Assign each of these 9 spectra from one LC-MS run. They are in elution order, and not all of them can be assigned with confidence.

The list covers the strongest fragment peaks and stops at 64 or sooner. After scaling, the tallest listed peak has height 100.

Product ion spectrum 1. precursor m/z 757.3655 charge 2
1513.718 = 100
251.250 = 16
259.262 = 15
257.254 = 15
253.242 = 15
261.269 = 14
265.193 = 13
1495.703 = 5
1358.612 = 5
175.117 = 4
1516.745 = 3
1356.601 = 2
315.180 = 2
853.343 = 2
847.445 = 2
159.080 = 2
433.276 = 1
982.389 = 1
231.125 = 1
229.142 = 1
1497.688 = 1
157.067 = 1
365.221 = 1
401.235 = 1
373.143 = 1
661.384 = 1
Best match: (tmtpro)-QVEGEASC(cam)SSR - very likely, 90%
Bonds covered: 5 of 10
Peak annotations:
y1+	175.117
y8+	853.343
y9+	982.389
b1+	433.276
b3+	661.384
b5+	847.445
prec+	1513.718

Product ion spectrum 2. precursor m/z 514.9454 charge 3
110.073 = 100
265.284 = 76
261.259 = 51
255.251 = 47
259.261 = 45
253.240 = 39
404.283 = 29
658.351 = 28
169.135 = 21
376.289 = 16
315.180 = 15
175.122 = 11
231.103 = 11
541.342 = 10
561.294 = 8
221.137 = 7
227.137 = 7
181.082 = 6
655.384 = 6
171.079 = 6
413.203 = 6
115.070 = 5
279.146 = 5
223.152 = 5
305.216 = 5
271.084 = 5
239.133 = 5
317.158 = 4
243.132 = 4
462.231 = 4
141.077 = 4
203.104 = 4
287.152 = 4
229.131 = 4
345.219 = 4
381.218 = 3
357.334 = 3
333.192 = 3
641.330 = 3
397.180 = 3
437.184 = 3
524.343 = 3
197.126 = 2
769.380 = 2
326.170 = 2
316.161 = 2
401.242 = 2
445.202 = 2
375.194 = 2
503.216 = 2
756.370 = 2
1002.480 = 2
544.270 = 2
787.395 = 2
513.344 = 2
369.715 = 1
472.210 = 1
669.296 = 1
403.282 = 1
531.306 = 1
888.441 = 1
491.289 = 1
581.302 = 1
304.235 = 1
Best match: (tmtpro)-VHNTEPVESAR - near certain, 99%
Bonds covered: 9 of 10
Peak annotations:
y1+	175.122
y3+	333.192
y4+	462.231
y5+	561.294
y6+	658.351
y7+	787.395
y8+	888.441
y9+	1002.480
b1+	404.283
b2+	541.342
b3+	655.384
y2-NH3+	229.131
y2-NH3++	115.070
y3-H2O+	315.180
y3-NH3+	316.161
y4-NH3+	445.202
y5-NH3+	544.270
y6-NH3+	641.330
y7-H2O+	769.380
b4-H2O++	369.715
a1+	376.289
a2+	513.344
int. EPV	326.170
int. PVES	413.203
imm. H	110.073
whole tag	305.216

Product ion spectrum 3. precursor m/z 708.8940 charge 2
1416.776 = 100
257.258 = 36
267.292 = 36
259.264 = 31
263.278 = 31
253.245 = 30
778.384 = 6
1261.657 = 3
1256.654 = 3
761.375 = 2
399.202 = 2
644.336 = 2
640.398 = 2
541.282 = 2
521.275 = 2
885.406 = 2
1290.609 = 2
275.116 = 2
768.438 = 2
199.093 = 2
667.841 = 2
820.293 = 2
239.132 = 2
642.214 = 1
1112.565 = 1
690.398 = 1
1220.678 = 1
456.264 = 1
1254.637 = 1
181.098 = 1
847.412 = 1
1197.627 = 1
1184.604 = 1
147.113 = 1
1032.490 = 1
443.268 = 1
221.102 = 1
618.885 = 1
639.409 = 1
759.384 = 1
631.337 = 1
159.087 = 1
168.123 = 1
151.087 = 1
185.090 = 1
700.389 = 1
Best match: (tmtpro)-ESQESTK(tmtpro) - very likely, 90%
Bonds covered: 2 of 6
Peak annotations:
y3+	639.409
y4+	768.438
b4+	778.384
b3-H2O+	631.337
b4-NH3+	761.375
b5-H2O+	847.412
prec-NH3++	700.389
prec+	1416.776

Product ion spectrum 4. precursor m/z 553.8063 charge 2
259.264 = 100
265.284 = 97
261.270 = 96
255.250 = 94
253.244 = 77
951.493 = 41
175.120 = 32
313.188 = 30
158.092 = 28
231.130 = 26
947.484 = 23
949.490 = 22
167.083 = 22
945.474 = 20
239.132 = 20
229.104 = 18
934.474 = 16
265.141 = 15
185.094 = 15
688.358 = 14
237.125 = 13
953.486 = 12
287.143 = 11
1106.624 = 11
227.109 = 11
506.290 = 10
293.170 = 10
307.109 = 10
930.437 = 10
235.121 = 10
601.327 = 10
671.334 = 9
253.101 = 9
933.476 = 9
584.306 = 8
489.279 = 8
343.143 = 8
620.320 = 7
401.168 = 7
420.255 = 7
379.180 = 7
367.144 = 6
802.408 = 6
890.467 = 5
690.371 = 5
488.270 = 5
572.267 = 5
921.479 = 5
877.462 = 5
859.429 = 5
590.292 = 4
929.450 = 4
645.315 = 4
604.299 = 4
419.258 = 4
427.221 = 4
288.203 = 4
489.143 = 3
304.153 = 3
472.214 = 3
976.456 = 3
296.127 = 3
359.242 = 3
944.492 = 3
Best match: (tmtpro)-NSPSELR - very likely, 90%
Bonds covered: 5 of 6 | Protein match: NADH-cytochrome b5 reductase (LOC100752211, G3H3L4) | Position in protein: 168-174
Peak annotations:
y1+	175.120
y2+	288.203
y5+	601.327
y6+	688.358
b1+	419.258
b2+	506.290
b4+	690.371
y1-NH3+	158.092
y5-NH3+	584.306
y6-NH3+	671.334
b2-H2O+	488.270

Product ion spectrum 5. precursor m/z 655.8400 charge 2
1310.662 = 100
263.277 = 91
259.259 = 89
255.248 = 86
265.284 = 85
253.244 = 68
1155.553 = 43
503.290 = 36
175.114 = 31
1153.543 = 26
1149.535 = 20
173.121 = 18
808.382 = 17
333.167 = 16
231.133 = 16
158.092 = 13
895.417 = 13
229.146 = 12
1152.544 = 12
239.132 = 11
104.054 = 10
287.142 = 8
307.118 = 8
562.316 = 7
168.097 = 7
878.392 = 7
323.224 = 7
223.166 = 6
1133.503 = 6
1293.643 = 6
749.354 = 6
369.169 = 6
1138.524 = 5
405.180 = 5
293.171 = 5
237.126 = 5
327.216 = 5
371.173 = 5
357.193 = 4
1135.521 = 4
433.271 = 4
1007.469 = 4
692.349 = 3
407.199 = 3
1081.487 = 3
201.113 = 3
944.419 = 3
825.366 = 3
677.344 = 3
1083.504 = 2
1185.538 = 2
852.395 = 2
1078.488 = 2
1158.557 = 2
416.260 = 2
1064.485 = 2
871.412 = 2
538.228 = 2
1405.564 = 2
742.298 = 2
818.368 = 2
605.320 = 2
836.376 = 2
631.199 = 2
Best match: (tmtpro)-QEMDSLQR - very likely, 90%
Bonds covered: 4 of 7
Peak annotations:
y3+	416.260
y4+	503.290
y6+	749.354
y7+	878.392
b1+	433.271
b2+	562.316
b4+	808.382
b5+	895.417
y1-NH3+	158.092
prec+	1310.662
imm. M	104.054

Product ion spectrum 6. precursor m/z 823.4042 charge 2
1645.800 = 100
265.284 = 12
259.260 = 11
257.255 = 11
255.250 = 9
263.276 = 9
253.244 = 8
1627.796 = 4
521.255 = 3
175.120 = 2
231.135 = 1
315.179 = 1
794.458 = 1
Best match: (tmtpro)-TSSTLSEDQMSR - very likely, 90%
Bonds covered: 3 of 11
Peak annotations:
y1+	175.120
y4+	521.255
b5+	794.458
prec+	1645.800

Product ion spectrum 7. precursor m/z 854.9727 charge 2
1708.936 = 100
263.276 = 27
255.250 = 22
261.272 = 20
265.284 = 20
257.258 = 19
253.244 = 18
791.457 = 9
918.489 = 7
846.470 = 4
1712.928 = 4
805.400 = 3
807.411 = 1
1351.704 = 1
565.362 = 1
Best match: (tmtpro)-ENQEIPENK(tmtpro) - very likely, 90%
Bonds covered: 3 of 8
Peak annotations:
y2+	565.362
y4+	791.457
b4+	805.400
b5+	918.489
prec-NH3++	846.470
prec+	1708.936

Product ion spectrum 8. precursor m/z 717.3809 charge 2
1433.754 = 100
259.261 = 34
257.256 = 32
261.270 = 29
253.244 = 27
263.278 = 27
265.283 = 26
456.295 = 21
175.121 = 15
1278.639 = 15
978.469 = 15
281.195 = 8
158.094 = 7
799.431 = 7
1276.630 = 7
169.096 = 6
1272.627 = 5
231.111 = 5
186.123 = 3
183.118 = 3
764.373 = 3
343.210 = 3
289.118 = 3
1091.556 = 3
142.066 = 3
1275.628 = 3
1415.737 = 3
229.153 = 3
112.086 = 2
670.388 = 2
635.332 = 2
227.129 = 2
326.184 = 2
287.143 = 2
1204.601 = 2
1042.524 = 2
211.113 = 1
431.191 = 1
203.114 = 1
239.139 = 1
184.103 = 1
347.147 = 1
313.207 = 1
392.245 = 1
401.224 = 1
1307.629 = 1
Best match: (tmtpro)-SQDEVDIPAR - near certain, 99%
Bonds covered: 6 of 9
Peak annotations:
y1+	175.121
y3+	343.210
y4+	456.295
y6+	670.388
y7+	799.431
y9+	1042.524
b1+	392.245
b3+	635.332
b4+	764.373
b6+	978.469
b7+	1091.556
y1-NH3+	158.094
y3-NH3+	326.184
prec+	1433.754
imm. R-NH3	112.086

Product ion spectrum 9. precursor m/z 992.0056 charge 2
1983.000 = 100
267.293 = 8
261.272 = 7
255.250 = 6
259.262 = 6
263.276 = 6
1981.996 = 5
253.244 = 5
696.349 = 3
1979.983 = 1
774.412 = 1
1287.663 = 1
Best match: (tmtpro)-EFDPTVTDASLSGPSR - toss-up, 60%
Peak annotations:
y8+	774.412
y13+	1287.663
b3+	696.349
prec+	1983.000

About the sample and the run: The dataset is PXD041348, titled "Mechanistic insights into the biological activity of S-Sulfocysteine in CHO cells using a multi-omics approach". In terms of species, the sample is from Cricetulus griseus. Sample conditions: run type: fraction series; strain: CHO-K1 GS; material: cells; extract: tryptic peptides, high pH reversed-phase fraction; fraction: fraction 1. The proteins were cleaved with trypsin. The mass spectrometer was timsTOF Pro.